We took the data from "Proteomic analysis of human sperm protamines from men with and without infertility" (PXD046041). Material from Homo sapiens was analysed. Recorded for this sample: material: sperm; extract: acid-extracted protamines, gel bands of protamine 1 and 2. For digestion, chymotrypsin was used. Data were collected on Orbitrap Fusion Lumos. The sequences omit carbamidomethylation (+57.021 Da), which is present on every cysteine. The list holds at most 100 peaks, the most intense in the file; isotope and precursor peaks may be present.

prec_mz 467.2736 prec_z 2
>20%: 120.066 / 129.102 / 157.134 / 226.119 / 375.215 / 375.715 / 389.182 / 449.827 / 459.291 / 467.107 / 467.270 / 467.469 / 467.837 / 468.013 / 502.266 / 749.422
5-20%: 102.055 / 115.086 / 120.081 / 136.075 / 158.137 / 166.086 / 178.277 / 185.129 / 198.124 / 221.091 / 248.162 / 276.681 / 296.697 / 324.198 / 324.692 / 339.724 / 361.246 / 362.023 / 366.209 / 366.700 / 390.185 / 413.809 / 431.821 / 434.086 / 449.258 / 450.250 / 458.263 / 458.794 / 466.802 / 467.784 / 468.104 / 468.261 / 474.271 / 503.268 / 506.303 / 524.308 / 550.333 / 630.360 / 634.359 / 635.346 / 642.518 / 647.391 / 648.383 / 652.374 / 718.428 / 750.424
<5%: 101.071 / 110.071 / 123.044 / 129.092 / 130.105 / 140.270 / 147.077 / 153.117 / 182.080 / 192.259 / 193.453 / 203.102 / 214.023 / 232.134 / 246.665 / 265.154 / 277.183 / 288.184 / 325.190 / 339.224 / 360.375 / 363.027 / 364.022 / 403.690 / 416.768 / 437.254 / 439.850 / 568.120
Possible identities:
1. ALPQYLKT | very high, 99%
Formula: C44H72N10O12
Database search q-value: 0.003
Species: Bos taurus
Observed mass: 932.533 Da
Residues whose order the peaks leave open: A1-L2
Peaks accounted for:
y1: 120.066
y2: 248.162
y3: 361.246
y4: 524.308
y5: 652.374
y6: 749.422
y6^2+: 375.215
b2: 185.129
y1-H2O: 102.055
y4-H2O: 506.303
y5-H2O: 634.359
y5-NH3: 635.346
y6-H2O^2+: 366.209
y6-NH3^2+: 366.700
a2: 157.134
PQY internal: 389.182
LPQY internal: 502.266
PQYLK internal: 630.360
Imm-Q: 101.071
Imm-Y: 136.075
a2 13C: 158.137
y6^2+ 13C: 375.715
PQY internal 13C: 390.185
LPQY internal 13C: 503.268
y6 13C: 750.424